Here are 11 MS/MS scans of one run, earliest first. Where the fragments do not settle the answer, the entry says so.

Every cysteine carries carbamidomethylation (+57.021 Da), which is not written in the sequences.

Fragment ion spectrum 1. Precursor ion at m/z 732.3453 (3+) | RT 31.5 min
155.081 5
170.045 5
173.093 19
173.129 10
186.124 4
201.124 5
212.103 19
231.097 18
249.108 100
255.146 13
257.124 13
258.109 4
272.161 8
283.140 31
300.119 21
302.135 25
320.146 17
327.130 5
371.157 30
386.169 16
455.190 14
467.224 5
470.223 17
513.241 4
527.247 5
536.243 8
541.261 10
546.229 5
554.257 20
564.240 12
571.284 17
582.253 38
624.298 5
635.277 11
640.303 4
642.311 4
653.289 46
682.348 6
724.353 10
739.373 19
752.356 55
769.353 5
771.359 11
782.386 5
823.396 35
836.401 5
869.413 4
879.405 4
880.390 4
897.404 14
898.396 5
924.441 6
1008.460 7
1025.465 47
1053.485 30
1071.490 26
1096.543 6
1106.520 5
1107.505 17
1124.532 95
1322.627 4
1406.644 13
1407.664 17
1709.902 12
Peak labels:
mz,ion
249.108,y2
320.146,y3
1071.490,y12
257.124,b3
386.169,b4
571.284,b6
782.386,b8
897.404,b9
1025.465,b10
513.241,b10++
1124.532,b11
1406.644,b15
752.356,b16++
231.097,y2-H2O
302.135,y3-H2O
771.359,y8-H2O
1053.485,y12-H2O
554.257,b6-NH3
879.405,b9-H2O
880.390,b9-NH3
1106.520,b11-H2O
1107.505,b11-NH3
869.413,a9
1096.543,a11
155.081,internal PG
173.093,internal AT
186.124,internal GK
212.103,internal PN
258.109,internal QE
272.161,internal VAT
283.140,internal PGGA
300.119,internal PSD
327.130,internal PND
371.157,internal APSD
455.190,internal PNDQ
467.224,internal PGGAPS
470.223,internal PSDAV
541.261,internal PSDAVA
Top candidate: AGQEGKPNDQVPGGAPSDAVATE - 99%
Elemental formula: C90H143N27O37
Calculated mass: 2194.0138 Da
Matched intensity: 72%
Taxon: Sordaria macrospora

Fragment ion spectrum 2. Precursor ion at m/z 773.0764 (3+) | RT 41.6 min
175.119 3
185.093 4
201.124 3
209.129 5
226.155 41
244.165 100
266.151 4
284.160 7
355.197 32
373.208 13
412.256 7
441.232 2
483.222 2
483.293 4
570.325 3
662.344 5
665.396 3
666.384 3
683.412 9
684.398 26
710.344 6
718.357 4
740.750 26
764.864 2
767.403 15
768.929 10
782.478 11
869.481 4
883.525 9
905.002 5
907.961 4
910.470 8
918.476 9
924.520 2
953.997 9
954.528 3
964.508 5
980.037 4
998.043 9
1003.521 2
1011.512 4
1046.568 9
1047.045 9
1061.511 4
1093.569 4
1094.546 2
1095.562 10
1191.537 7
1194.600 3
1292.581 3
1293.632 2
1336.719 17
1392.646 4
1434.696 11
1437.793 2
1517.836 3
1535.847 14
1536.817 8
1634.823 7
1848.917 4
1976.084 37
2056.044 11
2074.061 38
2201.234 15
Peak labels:
mz,ion
244.165,y2
373.208,y3
684.398,y6
1434.696,y13
1634.823,y15
226.155,b2
412.256,b4
483.293,b5
570.325,b6
683.412,b7
782.478,b8
883.525,b9
2074.061,b20
355.197,y3-H2O
1336.719,y13-H3PO4
768.929,y15-H3PO4++
209.129,b2-NH3
665.396,b7-H2O
666.384,b7-NH3
1535.847,b16-H3PO4
907.961,b18-NH3++
964.508,b19-NH3++
1976.084,b20-H3PO4
2056.044,b20-H2O
767.403,precursor-NH3+++
185.093,internal PS
201.124,internal SI
266.151,internal PSV-H2O
284.160,internal PSV
441.232,internal PTIE
Top candidate: KPSVASIVTPASATRS[+79.9663]PTIEPK - 75% / KPSVASIVTPAS[+79.9663]ATRSPTIEPK - 10%
The site of the modification is ambiguous.
Taxon: Sordaria macrospora

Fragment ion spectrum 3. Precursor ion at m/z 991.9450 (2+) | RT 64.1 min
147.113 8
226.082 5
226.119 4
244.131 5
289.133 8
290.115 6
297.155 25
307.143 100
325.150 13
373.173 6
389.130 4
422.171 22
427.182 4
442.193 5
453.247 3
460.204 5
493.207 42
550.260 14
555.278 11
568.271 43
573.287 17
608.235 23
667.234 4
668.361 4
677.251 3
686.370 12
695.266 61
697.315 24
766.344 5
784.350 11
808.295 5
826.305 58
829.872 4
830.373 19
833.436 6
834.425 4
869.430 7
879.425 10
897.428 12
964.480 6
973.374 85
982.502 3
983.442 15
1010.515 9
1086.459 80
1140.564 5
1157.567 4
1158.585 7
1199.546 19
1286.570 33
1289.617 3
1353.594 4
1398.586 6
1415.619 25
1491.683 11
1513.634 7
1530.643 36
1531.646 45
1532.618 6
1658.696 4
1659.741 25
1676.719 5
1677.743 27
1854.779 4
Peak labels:
mz,ion
147.113,y1
307.143,y2
422.171,y3
493.207,y4
608.235,y5
695.266,y6
826.305,y7
973.374,y8
1086.459,y9
1199.546,y10
1286.570,y11
1415.619,y12
1530.643,y13
829.872,y14++
226.082,b3
325.150,b4
453.247,b5
568.271,b6
697.315,b7
784.350,b8
897.428,b9
1010.515,b10
289.133,y2-H2O
290.115,y2-NH3
677.251,y6-H2O
808.295,y7-H2O
1398.586,y12-NH3
550.260,b6-H2O
1140.564,b11-NH3
297.155,a4
869.430,a9
244.131,internal KD
373.173,internal KDE
389.130,internal SDAD
460.204,internal KDES
1531.646,y13 13C
Top candidate: AN[-17.0265]GVKDESILFMSDADCK - 70%

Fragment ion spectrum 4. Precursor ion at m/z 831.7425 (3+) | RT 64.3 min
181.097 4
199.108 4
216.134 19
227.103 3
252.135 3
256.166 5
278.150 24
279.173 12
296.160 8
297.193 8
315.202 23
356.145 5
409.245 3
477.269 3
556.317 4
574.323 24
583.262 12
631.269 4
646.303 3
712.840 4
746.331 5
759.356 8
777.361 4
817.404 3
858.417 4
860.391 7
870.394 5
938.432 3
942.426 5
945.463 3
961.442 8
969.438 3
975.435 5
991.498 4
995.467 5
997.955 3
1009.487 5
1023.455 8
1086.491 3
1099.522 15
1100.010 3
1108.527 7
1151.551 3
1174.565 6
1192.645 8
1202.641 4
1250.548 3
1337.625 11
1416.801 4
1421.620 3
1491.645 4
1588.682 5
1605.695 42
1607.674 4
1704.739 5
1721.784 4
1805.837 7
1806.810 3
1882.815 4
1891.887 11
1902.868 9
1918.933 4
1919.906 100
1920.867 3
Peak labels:
mz,ion
279.173,y2
477.269,y4
574.323,y5
216.134,b2
315.202,b3
817.404,b7
945.463,b8
1174.565,b10
1337.625,b11
1805.837,b15
1919.906,b16
556.317,y5-H2O
199.108,b2-NH3
297.193,b3-H2O
777.361,b13-H2O++
1902.868,b16-NH3
1099.522,b19-NH3++
1891.887,a16
227.103,internal PE
278.150,internal PPT-H2O
296.160,internal PPT
356.145,internal PEE
409.245,internal PPTL
583.262,internal PHYAN
631.269,internal PEEFQ
Top candidate: SKVPEEFQTQYPHYANPPTLF - 99%
Elemental formula: C117H165N27O34
Calculated mass: 2492.2012 Da
Matched intensity: 60%
Taxon: Sordaria macrospora

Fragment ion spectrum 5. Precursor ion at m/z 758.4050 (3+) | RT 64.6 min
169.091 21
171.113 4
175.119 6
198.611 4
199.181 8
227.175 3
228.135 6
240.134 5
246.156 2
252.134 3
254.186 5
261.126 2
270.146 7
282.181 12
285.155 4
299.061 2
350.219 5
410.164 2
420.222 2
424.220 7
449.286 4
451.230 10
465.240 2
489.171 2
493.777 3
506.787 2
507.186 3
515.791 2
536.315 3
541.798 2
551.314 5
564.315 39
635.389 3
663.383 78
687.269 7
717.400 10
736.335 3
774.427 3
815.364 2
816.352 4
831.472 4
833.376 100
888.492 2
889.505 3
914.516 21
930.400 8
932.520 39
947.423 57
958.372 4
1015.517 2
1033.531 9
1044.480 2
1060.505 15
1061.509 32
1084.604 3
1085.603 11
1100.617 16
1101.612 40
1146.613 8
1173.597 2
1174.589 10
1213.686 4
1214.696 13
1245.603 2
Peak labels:
mz,ion
424.220,y3
833.376,y8
947.423,y9
1060.505,y10
1173.597,y11
451.230,b4
564.315,b5
663.383,b6
831.472,b8
932.520,b9
1100.617,b11
1213.686,b12
815.364,y8-H2O
816.352,y8-NH3
930.400,y9-NH3
914.516,b9-H2O
635.389,a6
199.181,internal II-CO
227.175,internal II
228.135,internal IN
252.134,internal PAT-H2O
270.146,internal PAT
282.181,internal PAI
350.219,internal VHL
449.286,internal VHLV
Top candidate: VDVHLVPATPAIINPN[-17.0265]GGTNYK - 65%

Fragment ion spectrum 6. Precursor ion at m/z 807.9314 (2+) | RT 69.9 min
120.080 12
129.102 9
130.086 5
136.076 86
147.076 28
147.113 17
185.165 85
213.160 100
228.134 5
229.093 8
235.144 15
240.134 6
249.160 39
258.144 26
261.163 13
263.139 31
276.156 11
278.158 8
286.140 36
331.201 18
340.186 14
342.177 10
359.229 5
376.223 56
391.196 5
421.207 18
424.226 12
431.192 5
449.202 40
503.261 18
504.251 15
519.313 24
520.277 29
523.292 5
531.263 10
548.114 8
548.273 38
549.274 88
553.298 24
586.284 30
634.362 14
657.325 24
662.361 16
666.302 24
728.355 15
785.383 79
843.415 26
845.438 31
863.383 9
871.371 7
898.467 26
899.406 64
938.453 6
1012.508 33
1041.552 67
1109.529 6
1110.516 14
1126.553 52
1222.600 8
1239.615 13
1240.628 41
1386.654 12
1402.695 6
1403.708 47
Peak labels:
mz,ion
147.113,y1
276.156,y2
586.284,y4
657.325,y5
728.355,y6
785.383,y7
898.467,y8
1012.508,y9
1126.553,y10
1402.695,y12
213.160,b2
376.223,b3
129.102,y1-H2O
130.086,y1-NH3
258.144,y2-H2O
1109.529,y10-NH3
1222.600,y11-NH3
185.165,a2
228.134,internal LN
229.093,internal NN
235.144,internal VY-CO
263.139,internal VY
342.177,internal LNN
391.196,internal YLN
120.080,immonium F
136.076,immonium Y
Top candidate: IVYLNNLGAAYFEK - 99%
Elemental formula: C77H115N17O21
Calculated mass: 1613.8453 Da
Matched intensity: 46%
Taxon: Sordaria macrospora

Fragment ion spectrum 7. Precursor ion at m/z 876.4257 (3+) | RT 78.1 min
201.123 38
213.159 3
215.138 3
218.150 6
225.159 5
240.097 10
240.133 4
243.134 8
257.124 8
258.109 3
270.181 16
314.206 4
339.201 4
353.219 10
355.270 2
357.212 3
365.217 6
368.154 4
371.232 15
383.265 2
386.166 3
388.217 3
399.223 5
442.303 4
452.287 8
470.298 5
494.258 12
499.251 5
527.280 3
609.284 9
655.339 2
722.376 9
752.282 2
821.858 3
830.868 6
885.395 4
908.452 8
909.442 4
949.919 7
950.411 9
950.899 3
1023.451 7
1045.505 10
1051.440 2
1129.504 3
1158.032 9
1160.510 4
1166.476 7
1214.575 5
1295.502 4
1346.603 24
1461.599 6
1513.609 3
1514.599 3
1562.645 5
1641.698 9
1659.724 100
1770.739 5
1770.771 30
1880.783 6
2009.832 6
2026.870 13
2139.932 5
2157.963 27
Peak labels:
mz,ion
218.150,y2
365.217,y3
494.258,y4
609.284,y5
722.376,y6
908.452,y7
1045.505,y8
1346.603,y11
1461.599,y12
1562.645,y13
1659.724,y14
2157.963,y18
201.123,b2
314.206,b3
371.232,b4
470.298,b5
1641.698,y14-H2O
821.858,y14-NH3++
1770.771,y15-NH3
885.395,y15-H2O++
949.919,y16-NH3++
2026.870,y17-H2O
2139.932,y18-H2O
353.219,b4-H2O
452.287,b5-H2O
442.303,a5
213.159,internal VI
215.138,internal LE-CO
240.097,internal EQ-H2O
243.134,internal LE
257.124,internal QQ
258.109,internal EQ
270.181,internal VIG
368.154,internal EQQ-H2O
383.265,internal IGVL
386.166,internal EQQ
399.223,internal GVLE
499.251,internal LEQQ
Top candidate: TVIGVLEQQPTDGEDHWLDEFAK - 99%
Elemental formula: C117H175N29O40
Calculated mass: 2626.2551 Da
Matched intensity: 79%
Taxon: Sordaria macrospora

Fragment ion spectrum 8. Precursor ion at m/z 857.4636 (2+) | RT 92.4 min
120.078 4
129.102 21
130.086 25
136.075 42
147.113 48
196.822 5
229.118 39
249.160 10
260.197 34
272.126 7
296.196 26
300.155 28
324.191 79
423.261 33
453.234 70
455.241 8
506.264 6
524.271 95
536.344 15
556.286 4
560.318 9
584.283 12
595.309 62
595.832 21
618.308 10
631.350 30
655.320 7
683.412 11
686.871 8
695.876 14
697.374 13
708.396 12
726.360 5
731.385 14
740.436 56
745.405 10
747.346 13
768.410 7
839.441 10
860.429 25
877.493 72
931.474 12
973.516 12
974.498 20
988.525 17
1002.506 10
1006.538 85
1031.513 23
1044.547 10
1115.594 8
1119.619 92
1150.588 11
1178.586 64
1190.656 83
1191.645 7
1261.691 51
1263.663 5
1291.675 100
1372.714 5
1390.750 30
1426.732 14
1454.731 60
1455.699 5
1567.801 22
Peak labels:
mz,ion
147.113,y1
260.197,y2
423.261,y3
536.344,y4
683.412,y5
740.436,y6
877.493,y7
1006.538,y8
1119.619,y9
560.318,y9++
1190.656,y10
595.832,y10++
1261.691,y11
631.350,y11++
695.876,y12++
745.405,y13++
324.191,b3
453.234,b4
524.271,b5
595.309,b6
708.396,b7
974.498,b9
1031.513,b10
1178.586,b11
1291.675,b12
1454.731,b13
1567.801,b14
129.102,y1-H2O
130.086,y1-NH3
988.525,y8-H2O
1372.714,y12-H2O
686.871,y12-H2O++
506.264,b5-H2O
296.196,a3
1150.588,a11
1426.732,a13
229.118,internal VE
272.126,internal EAA
300.155,internal VEA
455.241,internal HGFI
120.078,immonium F
136.075,immonium Y
Top candidate: [-18.0106]-ELVEAAIEHGFIYIK - 75%

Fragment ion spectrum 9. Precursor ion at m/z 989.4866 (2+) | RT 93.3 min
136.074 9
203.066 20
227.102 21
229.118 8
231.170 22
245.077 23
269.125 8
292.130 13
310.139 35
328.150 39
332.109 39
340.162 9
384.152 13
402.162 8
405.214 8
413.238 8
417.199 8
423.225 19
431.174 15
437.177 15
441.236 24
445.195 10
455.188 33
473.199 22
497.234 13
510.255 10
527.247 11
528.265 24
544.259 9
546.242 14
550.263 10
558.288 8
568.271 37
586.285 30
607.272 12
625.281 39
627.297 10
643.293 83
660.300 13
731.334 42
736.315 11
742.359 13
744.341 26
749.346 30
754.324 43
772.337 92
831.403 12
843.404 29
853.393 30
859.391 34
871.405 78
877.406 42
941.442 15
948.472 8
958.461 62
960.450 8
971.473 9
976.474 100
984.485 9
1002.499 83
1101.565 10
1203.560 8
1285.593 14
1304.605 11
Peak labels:
mz,ion
231.170,y2
1002.499,y9
1101.565,y10
473.199,b6
586.285,b7
749.346,b8
877.406,b9
976.474,b10
544.259,y5-H2O
984.485,y9-H2O
269.125,b4-H2O
340.162,b5-H2O
455.188,b6-H2O
568.271,b7-H2O
731.334,b8-H2O
859.391,b9-H2O
958.461,b10-H2O
558.288,a7
310.139,internal PET-H2O
328.150,internal PET
332.109,internal SDE
405.214,internal LYQ
417.199,internal TLSD
431.174,internal SDEV
441.236,internal PETL
445.195,internal LSDE
528.265,internal PETLS
643.293,internal PETLSD
136.074,immonium Y
Top candidate: AGGTADLYQVPETLSDEVL - 90%
Elemental formula: C86H136N20O33
Calculated mass: 1976.9579 Da
Matched intensity: 56%
Taxon: Sordaria macrospora

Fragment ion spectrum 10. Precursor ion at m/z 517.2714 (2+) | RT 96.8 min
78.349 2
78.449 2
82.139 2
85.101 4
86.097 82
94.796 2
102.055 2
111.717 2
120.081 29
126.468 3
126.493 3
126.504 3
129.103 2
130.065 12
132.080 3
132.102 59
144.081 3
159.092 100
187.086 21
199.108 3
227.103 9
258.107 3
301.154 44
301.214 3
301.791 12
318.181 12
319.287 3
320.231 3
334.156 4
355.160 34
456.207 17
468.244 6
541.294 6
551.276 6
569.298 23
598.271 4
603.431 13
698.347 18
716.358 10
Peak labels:
mz,ion
132.102,y1
318.181,y2
199.108,b2
456.207,b4
569.298,b5
716.358,b6
551.276,b5-H2O
698.347,b6-H2O
541.294,a5
227.103,internal PE
258.107,internal EQ
334.156,internal FW
355.160,internal PEQ
468.244,internal PEQL
86.097,immonium L/I
102.055,immonium E
120.081,immonium F
159.092,immonium W
Top candidate: TPEQLFWL - 98%
Elemental formula: C51H72N10O13
Calculated mass: 1032.5280 Da
Matched intensity: 75%
Taxon: Sordaria macrospora

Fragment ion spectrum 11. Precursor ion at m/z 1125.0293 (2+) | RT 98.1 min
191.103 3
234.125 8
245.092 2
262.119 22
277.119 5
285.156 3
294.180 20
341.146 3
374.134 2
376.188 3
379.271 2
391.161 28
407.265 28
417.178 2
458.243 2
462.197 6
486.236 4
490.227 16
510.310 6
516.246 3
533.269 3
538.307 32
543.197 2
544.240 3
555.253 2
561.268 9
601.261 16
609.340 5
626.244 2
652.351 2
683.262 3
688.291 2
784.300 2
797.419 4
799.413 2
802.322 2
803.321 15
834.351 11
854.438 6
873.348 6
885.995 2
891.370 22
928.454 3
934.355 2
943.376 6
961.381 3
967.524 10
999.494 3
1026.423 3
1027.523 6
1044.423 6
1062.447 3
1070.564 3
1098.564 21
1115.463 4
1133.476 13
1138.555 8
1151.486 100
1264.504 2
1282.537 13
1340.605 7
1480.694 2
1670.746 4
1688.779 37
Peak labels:
mz,ion
191.103,y2
834.351,y9
891.370,y10
1151.486,y12
1282.537,y13
1688.779,y17
262.119,b2
391.161,b3
490.227,b4
561.268,b5
854.438,b8
967.524,b9
1098.564,b10
873.348,y10-H2O
1133.476,y12-H2O
1264.504,y13-H2O
245.092,b2-NH3
374.134,b3-NH3
544.240,b5-NH3
234.125,a2
533.269,a5
1070.564,a10
277.119,internal FE
294.180,internal PPV
341.146,internal GPAD
376.188,internal FEV
407.265,internal PPVL
486.236,internal PYGPA
538.307,internal PPVLM
601.261,internal PYGPAD
Top candidate: NFEVAPPVLMPYGPADSDGTTA - 90%
Elemental formula: C100H149N23O34S
Calculated mass: 2248.0358 Da
Matched intensity: 77%
Taxon: Sordaria macrospora

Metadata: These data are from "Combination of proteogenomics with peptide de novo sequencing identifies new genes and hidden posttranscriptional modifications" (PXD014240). The sample material stems from Sordaria macrospora. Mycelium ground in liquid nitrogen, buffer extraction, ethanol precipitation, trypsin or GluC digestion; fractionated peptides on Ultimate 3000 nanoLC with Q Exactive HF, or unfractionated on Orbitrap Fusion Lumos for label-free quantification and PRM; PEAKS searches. Experimental condition: strain: R19027 (wild type); genotype: wild type; genome: PRJNA391581; material: mycelium; time: 7 days; medium: BMM liquid medium; method: trypsin digestion, pH 8. The protease here was trypsin.